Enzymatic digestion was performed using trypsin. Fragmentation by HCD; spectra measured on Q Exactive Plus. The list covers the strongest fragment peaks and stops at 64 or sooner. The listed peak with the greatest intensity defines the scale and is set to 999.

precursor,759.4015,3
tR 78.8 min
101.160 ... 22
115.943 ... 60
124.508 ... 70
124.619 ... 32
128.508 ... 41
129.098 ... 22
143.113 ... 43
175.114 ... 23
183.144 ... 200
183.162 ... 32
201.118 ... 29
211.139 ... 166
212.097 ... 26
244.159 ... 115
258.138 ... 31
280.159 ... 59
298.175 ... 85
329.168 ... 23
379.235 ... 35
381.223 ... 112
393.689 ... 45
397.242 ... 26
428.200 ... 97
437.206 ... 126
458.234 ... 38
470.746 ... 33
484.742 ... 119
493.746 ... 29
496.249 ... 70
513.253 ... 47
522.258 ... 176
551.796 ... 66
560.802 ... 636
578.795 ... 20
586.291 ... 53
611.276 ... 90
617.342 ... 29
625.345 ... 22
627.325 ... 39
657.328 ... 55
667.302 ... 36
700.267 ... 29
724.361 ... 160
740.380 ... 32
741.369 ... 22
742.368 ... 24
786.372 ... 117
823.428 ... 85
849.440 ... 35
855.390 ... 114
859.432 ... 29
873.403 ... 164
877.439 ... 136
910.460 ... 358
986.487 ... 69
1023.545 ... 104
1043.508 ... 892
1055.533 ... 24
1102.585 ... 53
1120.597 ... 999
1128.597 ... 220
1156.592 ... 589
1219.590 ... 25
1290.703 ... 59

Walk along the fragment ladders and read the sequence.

The precursor m/z of 759.4015 at charge 3+ translates to a neutral mass of 2275.183 Da.

Here is the y series, read from the C-terminus and starting from water plus a proton (19.018):
y? 381.223: +362.205 = unidentified residues
y? 496.249: +115.026 = D
y? 611.276: +115.027 = D
y? 724.361: +113.085 = L/I
y? 823.428: +99.067 = V
y? 910.460: +87.032 = S
y? 1023.545: +113.085 = L/I
y? 1120.597: +97.052 = P
y? 1290.703: +170.106 = a gap that fits A + V, or G + L/I (order open)
Beyond the last y ion, up to the whole peptide (MH+): 985.49 = unidentified residues

In the b series, reading runs from the N-terminus and begins at a proton (1.007):
b? 458.234: +457.227 = unidentified residues
b? 586.291: +128.057 = Q
b? 657.328: +71.037 = A
b? 786.372: +129.044 = E
b? 873.403: +87.031 = S
b? 986.487: +113.084 = L/I
b? 1043.508: +57.021 = G
b? 1156.592: +113.084 = L/I

So far the sequence reads [457.227 Da]QAESLGLPLSVLDD[362.205 Da], with masses in place of the unread parts. Mass does not tell L from I, so L stands for either.

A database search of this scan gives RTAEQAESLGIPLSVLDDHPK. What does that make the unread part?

- RTAE: calculated 457.228, observed 457.227
- HPK: calculated 362.207, observed 362.205
Its calculated mass is 2275.181 Da, and the precursor gives 2275.183.

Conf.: firm
Peaks accounted for: int. PLS 298.18; b6++ 329.17; y3 381.22; b7++ 393.69; int. PLSV 397.24; b8-H2O++ 428.20; b8++ 437.21; b4 458.23; b9-H2O++ 484.74; b9++ 493.75; y4 496.25; b10-H2O++ 513.25; b10++ 522.26; y10-H2O++ 551.80; y10++ 560.80; b11++ 578.80; b5 586.29; y5 611.28; y11++ 617.34; b12++ 627.33; b6 657.33; y6 724.36; b7 786.37; y7 823.43; b8-H2O 855.39; b8 873.40; y8 910.46; b9 986.49; y9 1023.55; b10 1043.51; y10-H2O 1102.59; y10 1120.60; a11 1128.60; b11 1156.59; y12 1290.70